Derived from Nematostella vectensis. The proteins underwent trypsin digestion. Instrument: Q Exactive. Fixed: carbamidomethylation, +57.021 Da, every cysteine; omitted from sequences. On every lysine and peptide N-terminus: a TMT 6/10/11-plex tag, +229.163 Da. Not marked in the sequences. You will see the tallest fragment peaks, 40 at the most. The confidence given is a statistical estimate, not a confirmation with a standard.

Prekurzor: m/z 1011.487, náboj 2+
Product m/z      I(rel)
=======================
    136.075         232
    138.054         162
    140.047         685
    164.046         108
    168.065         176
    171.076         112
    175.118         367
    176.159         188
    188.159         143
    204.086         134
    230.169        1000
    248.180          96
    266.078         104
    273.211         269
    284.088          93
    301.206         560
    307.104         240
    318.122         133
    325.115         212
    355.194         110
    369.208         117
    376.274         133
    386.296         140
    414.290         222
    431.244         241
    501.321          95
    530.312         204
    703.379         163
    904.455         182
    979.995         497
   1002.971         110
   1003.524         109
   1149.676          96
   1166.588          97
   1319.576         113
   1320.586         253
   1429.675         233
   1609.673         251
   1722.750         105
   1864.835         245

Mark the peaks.
175.12 y(1), 1319.58 y(10), 301.21 b(1), 414.29 b(2), 501.32 b(3), 703.38 b(5), 904.46 b(7), 1003.52 b(8), 1166.59 b(9), 318.12 y(2)-NH3, 273.21 a(1), 386.30 a(2), 1002.97 prec-NH3 2+, 136.08 imm(Y), 230.17 whole tag

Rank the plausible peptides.
AISSDSNVYYINMCR (confidence 99%)

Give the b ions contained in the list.
b1, b2, b3, b5, b7, b8 and b9.

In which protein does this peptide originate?
MRH domain-containing protein (NEMVEDRAFT_v1g200061, A7RPB2), residues 1447 to 1461.

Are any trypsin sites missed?
None present.

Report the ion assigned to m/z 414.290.
m/z 414.290 corresponds to b(2), i.e. the first 2 residues (AI), charge 1+.